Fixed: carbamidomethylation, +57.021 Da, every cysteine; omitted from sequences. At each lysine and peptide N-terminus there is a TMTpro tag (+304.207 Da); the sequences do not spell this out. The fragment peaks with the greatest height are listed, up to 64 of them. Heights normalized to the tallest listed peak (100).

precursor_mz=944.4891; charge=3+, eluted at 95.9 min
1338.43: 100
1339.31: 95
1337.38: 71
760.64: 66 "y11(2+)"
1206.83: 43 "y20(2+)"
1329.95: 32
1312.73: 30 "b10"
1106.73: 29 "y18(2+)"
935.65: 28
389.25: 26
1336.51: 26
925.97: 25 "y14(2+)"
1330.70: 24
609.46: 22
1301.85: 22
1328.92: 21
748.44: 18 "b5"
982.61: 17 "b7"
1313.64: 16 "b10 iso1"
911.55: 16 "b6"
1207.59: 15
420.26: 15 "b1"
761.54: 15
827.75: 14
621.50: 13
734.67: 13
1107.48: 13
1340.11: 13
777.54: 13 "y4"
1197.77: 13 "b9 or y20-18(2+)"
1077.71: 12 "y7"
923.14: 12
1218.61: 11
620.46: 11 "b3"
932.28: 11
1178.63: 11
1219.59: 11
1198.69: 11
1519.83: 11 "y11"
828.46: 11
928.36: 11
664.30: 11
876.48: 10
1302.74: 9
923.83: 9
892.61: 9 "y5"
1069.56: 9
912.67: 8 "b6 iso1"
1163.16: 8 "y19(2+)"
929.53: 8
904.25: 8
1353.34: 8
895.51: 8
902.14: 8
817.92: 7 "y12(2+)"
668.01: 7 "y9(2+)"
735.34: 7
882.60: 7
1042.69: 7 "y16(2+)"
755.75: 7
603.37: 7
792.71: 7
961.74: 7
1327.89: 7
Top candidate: DSLGAYASQDANEQGQDLGKR
How sure: 99%
Mods: only the fixed ones | Molecular formula: C106[13C]14H193N31[15N]4O43 | Monoisotopic mass: 2830.4343 Da | Bond coverage: 12 of 20 | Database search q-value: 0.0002 | Observed mass: 2830.445 Da

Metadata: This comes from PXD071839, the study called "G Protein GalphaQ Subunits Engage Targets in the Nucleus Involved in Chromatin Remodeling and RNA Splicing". Taxonomy: Homo sapiens. The digesting enzyme was trypsin. Acquisition: CID on Orbitrap Fusion. Expect fragment mass errors of up to 0.5 m/z.